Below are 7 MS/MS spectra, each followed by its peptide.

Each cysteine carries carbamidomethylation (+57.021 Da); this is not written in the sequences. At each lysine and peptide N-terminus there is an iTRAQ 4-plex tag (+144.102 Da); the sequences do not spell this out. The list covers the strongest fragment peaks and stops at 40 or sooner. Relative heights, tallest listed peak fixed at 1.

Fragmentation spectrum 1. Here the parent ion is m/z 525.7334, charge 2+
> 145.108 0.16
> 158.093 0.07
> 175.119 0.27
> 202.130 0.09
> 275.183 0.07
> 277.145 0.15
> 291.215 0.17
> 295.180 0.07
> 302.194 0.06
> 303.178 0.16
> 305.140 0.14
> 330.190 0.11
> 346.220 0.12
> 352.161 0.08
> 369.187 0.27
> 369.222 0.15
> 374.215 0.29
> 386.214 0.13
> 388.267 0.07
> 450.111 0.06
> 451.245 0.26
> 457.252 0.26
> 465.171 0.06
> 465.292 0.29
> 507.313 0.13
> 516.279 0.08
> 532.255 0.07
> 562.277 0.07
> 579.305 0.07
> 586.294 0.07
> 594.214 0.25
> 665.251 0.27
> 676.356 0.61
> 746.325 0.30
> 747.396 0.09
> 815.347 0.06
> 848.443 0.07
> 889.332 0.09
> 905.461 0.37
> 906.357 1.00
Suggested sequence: CCEAPNR - 99%
Marked peaks:
> 145.108 0.16 [whole tag]
> 158.093 0.07 [y1-NH3+]
> 175.119 0.27 [y1+]
> 202.130 0.09 [none]
> 275.183 0.07 [none]
> 277.145 0.15 [a1+]
> 291.215 0.17 [none]
> 295.180 0.07 [none]
> 302.194 0.06 [none]
> 303.178 0.16 [none]
> 305.140 0.14 [b1+]
> 330.190 0.11 [none]
> 346.220 0.12 [none]
> 352.161 0.08 [none]
> 369.187 0.27 [y3-NH3+]
> 369.222 0.15 [none]
> 374.215 0.29 [none]
> 386.214 0.13 [y3+]
> 388.267 0.07 [none]
> 450.111 0.06 [none]
> 451.245 0.26 [none]
> 457.252 0.26 [y4+]
> 465.171 0.06 [b2+]
> 465.292 0.29 [none]
> 507.313 0.13 [none]
> 516.279 0.08 [none]
> 532.255 0.07 [none]
> 562.277 0.07 [none]
> 579.305 0.07 [none]
> 586.294 0.07 [y5+]
> 594.214 0.25 [b3+]
> 665.251 0.27 [b4+]
> 676.356 0.61 [none]
> 746.325 0.30 [y6+]
> 747.396 0.09 [none]
> 815.347 0.06 [none]
> 848.443 0.07 [none]
> 889.332 0.09 [none]
> 905.461 0.37 [none]
> 906.357 1.00 [none]

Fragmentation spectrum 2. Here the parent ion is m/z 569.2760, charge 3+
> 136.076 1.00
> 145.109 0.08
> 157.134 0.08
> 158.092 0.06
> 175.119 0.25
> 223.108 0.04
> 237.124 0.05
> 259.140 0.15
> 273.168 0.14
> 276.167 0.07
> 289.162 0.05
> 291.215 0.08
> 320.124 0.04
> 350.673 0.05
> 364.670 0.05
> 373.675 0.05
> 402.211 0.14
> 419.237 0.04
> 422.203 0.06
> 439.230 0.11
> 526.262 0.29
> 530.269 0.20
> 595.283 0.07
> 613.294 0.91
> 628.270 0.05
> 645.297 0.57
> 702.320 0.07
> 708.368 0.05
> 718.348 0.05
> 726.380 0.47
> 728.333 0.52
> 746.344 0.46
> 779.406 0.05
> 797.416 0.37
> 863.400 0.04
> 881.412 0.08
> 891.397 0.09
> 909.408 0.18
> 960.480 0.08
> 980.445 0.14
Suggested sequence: QEQDTYALSSYTR - 99%
Marked peaks:
> 136.076 1.00 [imm. Y]
> 145.109 0.08 [whole tag]
> 157.134 0.08 [none]
> 158.092 0.06 [y1-NH3+]
> 175.119 0.25 [y1+]
> 223.108 0.04 [none]
> 237.124 0.05 [none]
> 259.140 0.15 [y2-NH3+]
> 273.168 0.14 [b1+]
> 276.167 0.07 [y2+]
> 289.162 0.05 [none]
> 291.215 0.08 [none]
> 320.124 0.04 [none]
> 350.673 0.05 [none]
> 364.670 0.05 [none]
> 373.675 0.05 [none]
> 402.211 0.14 [b2+]
> 419.237 0.04 [none]
> 422.203 0.06 [y3-NH3+]
> 439.230 0.11 [y3+]
> 526.262 0.29 [y4+]
> 530.269 0.20 [b3+]
> 595.283 0.07 [y5-H2O+]
> 613.294 0.91 [y5+]
> 628.270 0.05 [b4-NH3+]
> 645.297 0.57 [b4+]
> 702.320 0.07 [none]
> 708.368 0.05 [y6-H2O+]
> 718.348 0.05 [a5+]
> 726.380 0.47 [y6+]
> 728.333 0.52 [b5-H2O+]
> 746.344 0.46 [b5+]
> 779.406 0.05 [y7-H2O+]
> 797.416 0.37 [y7+]
> 863.400 0.04 [none]
> 881.412 0.08 [a6+]
> 891.397 0.09 [b6-H2O+]
> 909.408 0.18 [b6+]
> 960.480 0.08 [y8+]
> 980.445 0.14 [b7+]

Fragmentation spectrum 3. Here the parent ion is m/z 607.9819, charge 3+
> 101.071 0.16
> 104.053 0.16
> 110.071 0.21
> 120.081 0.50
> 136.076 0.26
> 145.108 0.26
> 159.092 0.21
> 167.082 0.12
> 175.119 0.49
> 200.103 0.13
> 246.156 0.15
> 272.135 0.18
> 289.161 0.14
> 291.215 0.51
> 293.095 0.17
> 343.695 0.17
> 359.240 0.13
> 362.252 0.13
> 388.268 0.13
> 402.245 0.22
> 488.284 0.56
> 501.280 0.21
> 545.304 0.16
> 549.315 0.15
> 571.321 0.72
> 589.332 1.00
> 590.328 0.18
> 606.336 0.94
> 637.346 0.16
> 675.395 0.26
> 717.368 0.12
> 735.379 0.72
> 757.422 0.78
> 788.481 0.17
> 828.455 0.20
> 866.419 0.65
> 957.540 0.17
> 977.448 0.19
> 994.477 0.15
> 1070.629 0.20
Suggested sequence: TLETPAAQMEGFLNR - 99%
Marked peaks:
> 101.071 0.16 [imm. Q]
> 104.053 0.16 [imm. M]
> 110.071 0.21 [none]
> 120.081 0.50 [imm. F]
> 136.076 0.26 [none]
> 145.108 0.26 [whole tag]
> 159.092 0.21 [none]
> 167.082 0.12 [none]
> 175.119 0.49 [y1+]
> 200.103 0.13 [internal-AQ]
> 246.156 0.15 [b1+]
> 272.135 0.18 [y2-NH3+]
> 289.161 0.14 [y2+]
> 291.215 0.51 [none]
> 293.095 0.17 [none]
> 343.695 0.17 [none]
> 359.240 0.13 [b2+]
> 362.252 0.13 [none]
> 388.268 0.13 [none]
> 402.245 0.22 [y3+]
> 488.284 0.56 [b3+]
> 501.280 0.21 [none]
> 545.304 0.16 [none]
> 549.315 0.15 [y4+]
> 571.321 0.72 [b4-H2O+]
> 589.332 1.00 [b4+]
> 590.328 0.18 [none]
> 606.336 0.94 [y5+]
> 637.346 0.16 [none]
> 675.395 0.26 [none]
> 717.368 0.12 [y6-H2O+]
> 735.379 0.72 [y6+]
> 757.422 0.78 [b6+]
> 788.481 0.17 [none]
> 828.455 0.20 [b7+]
> 866.419 0.65 [y7+]
> 957.540 0.17 [none]
> 977.448 0.19 [y8-NH3+]
> 994.477 0.15 [y8+]
> 1070.629 0.20 [none]

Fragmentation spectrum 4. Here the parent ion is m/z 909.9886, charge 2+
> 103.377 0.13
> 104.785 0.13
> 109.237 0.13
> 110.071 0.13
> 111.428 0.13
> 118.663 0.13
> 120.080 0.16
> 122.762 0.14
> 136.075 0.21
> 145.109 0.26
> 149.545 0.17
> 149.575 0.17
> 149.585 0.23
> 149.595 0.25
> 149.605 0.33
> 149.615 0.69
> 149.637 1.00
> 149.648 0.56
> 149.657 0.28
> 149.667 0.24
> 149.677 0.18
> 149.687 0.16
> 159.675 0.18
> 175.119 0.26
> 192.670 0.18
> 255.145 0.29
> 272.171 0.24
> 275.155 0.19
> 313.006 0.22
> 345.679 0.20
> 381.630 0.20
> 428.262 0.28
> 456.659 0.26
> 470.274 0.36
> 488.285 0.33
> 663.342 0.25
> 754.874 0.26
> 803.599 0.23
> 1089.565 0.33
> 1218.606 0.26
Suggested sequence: LETLETVFQGEGVPR - 90%
Marked peaks:
> 103.377 0.13 [none]
> 104.785 0.13 [none]
> 109.237 0.13 [none]
> 110.071 0.13 [none]
> 111.428 0.13 [none]
> 118.663 0.13 [none]
> 120.080 0.16 [imm. F]
> 122.762 0.14 [none]
> 136.075 0.21 [none]
> 145.109 0.26 [whole tag]
> 149.545 0.17 [none]
> 149.575 0.17 [none]
> 149.585 0.23 [none]
> 149.595 0.25 [none]
> 149.605 0.33 [none]
> 149.615 0.69 [none]
> 149.637 1.00 [none]
> 149.648 0.56 [none]
> 149.657 0.28 [none]
> 149.667 0.24 [none]
> 149.677 0.18 [none]
> 149.687 0.16 [none]
> 159.675 0.18 [none]
> 175.119 0.26 [y1+]
> 192.670 0.18 [none]
> 255.145 0.29 [y2-NH3+]
> 272.171 0.24 [y2+]
> 275.155 0.19 [none]
> 313.006 0.22 [none]
> 345.679 0.20 [none]
> 381.630 0.20 [none]
> 428.262 0.28 [y4+]
> 456.659 0.26 [none]
> 470.274 0.36 [b3-H2O+]
> 488.285 0.33 [b3+]
> 663.342 0.25 [none]
> 754.874 0.26 [none]
> 803.599 0.23 [none]
> 1089.565 0.33 [y10+]
> 1218.606 0.26 [y11+]

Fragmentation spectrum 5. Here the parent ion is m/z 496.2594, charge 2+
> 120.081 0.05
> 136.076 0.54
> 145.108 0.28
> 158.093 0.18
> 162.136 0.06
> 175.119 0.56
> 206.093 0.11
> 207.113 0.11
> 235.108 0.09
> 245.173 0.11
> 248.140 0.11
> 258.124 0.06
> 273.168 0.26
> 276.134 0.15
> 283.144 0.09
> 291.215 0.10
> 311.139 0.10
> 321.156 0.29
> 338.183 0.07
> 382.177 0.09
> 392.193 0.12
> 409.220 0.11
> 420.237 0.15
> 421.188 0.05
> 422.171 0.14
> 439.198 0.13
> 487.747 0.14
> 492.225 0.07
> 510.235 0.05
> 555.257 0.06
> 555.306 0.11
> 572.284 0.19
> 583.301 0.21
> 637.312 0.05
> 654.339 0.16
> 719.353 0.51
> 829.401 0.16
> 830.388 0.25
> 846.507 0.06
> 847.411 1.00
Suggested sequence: AGFYHPR - 90%
Marked peaks:
> 120.081 0.05 [imm. F]
> 136.076 0.54 [imm. Y]
> 145.108 0.28 [whole tag]
> 158.093 0.18 [y1-NH3+]
> 162.136 0.06 [none]
> 175.119 0.56 [y1+]
> 206.093 0.11 [none]
> 207.113 0.11 [none]
> 235.108 0.09 [none]
> 245.173 0.11 [a2+]
> 248.140 0.11 [none]
> 258.124 0.06 [none]
> 273.168 0.26 [b2+]
> 276.134 0.15 [none]
> 283.144 0.09 [internal-FY-CO]
> 291.215 0.10 [none]
> 311.139 0.10 [internal-FY]
> 321.156 0.29 [none]
> 338.183 0.07 [none]
> 382.177 0.09 [none]
> 392.193 0.12 [none]
> 409.220 0.11 [none]
> 420.237 0.15 [b3+]
> 421.188 0.05 [none]
> 422.171 0.14 [none]
> 439.198 0.13 [none]
> 487.747 0.14 [parent-NH3++]
> 492.225 0.07 [none]
> 510.235 0.05 [none]
> 555.257 0.06 [none]
> 555.306 0.11 [a4+]
> 572.284 0.19 [none]
> 583.301 0.21 [b4+]
> 637.312 0.05 [none]
> 654.339 0.16 [none]
> 719.353 0.51 [none]
> 829.401 0.16 [none]
> 830.388 0.25 [none]
> 846.507 0.06 [none]
> 847.411 1.00 [none]

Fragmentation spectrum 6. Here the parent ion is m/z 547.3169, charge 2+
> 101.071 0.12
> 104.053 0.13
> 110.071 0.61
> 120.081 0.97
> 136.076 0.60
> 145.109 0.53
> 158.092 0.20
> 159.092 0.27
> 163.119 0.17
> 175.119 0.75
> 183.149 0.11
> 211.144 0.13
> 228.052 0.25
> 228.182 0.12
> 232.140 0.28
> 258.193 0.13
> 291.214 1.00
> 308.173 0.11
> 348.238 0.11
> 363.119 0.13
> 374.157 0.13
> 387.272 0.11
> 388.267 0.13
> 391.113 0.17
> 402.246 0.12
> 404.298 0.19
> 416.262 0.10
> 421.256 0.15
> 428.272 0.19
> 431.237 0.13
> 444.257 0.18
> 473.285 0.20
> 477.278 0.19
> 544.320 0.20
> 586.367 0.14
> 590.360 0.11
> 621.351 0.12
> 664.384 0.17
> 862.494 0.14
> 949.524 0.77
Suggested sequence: SQLLWFR - 90%
Marked peaks:
> 101.071 0.12 [imm. Q]
> 104.053 0.13 [none]
> 110.071 0.61 [none]
> 120.081 0.97 [imm. F]
> 136.076 0.60 [none]
> 145.109 0.53 [whole tag]
> 158.092 0.20 [y1-NH3+]
> 159.092 0.27 [imm. W]
> 163.119 0.17 [none]
> 175.119 0.75 [y1+]
> 183.149 0.11 [none]
> 211.144 0.13 [none]
> 228.052 0.25 [none]
> 228.182 0.12 [none]
> 232.140 0.28 [b1+]
> 258.193 0.13 [none]
> 291.214 1.00 [none]
> 308.173 0.11 [none]
> 348.238 0.11 [none]
> 363.119 0.13 [none]
> 374.157 0.13 [none]
> 387.272 0.11 [none]
> 388.267 0.13 [none]
> 391.113 0.17 [none]
> 402.246 0.12 [none]
> 404.298 0.19 [none]
> 416.262 0.10 [none]
> 421.256 0.15 [none]
> 428.272 0.19 [none]
> 431.237 0.13 [none]
> 444.257 0.18 [none]
> 473.285 0.20 [b3+]
> 477.278 0.19 [none]
> 544.320 0.20 [none]
> 586.367 0.14 [b4+]
> 590.360 0.11 [none]
> 621.351 0.12 [y4+]
> 664.384 0.17 [none]
> 862.494 0.14 [y6+]
> 949.524 0.77 [none]

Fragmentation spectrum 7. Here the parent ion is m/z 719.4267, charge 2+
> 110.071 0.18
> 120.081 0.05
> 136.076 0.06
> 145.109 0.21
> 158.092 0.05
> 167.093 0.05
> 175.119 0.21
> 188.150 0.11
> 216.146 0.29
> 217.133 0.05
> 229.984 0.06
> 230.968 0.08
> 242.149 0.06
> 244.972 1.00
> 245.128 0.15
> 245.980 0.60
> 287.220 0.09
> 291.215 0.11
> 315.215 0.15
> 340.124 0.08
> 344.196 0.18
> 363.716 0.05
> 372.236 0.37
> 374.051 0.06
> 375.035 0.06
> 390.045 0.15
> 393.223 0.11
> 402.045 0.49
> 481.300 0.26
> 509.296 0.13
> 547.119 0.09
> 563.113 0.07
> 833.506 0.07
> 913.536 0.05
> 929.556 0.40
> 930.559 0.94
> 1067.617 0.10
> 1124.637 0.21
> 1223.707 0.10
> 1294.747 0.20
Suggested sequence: AVGHPFVIQLGR - 90%
Marked peaks:
> 110.071 0.18 [imm. H]
> 120.081 0.05 [imm. F]
> 136.076 0.06 [none]
> 145.109 0.21 [whole tag]
> 158.092 0.05 [y1-NH3+]
> 167.093 0.05 [none]
> 175.119 0.21 [y1+]
> 188.150 0.11 [a1+]
> 216.146 0.29 [b1+]
> 217.133 0.05 [none]
> 229.984 0.06 [none]
> 230.968 0.08 [none]
> 242.149 0.06 [none]
> 244.972 1.00 [none]
> 245.128 0.15 [none]
> 245.980 0.60 [none]
> 287.220 0.09 [a2+]
> 291.215 0.11 [none]
> 315.215 0.15 [b2+]
> 340.124 0.08 [none]
> 344.196 0.18 [internal-PFV]
> 363.716 0.05 [none]
> 372.236 0.37 [b3+]
> 374.051 0.06 [none]
> 375.035 0.06 [none]
> 390.045 0.15 [none]
> 393.223 0.11 [none]
> 402.045 0.49 [none]
> 481.300 0.26 [a4+]
> 509.296 0.13 [b4+]
> 547.119 0.09 [none]
> 563.113 0.07 [none]
> 833.506 0.07 [none]
> 913.536 0.05 [none]
> 929.556 0.40 [y8+]
> 930.559 0.94 [none]
> 1067.617 0.10 [none]
> 1124.637 0.21 [none]
> 1223.707 0.10 [none]
> 1294.747 0.20 [none]

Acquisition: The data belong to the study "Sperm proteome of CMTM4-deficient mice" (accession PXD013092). Biological source: Mus musculus. Sample conditions: material: sperm; itraq mix: Cmtm4 knockout and wild type. Proteins were cut into peptides with trypsin. The instrument was Q Exactive.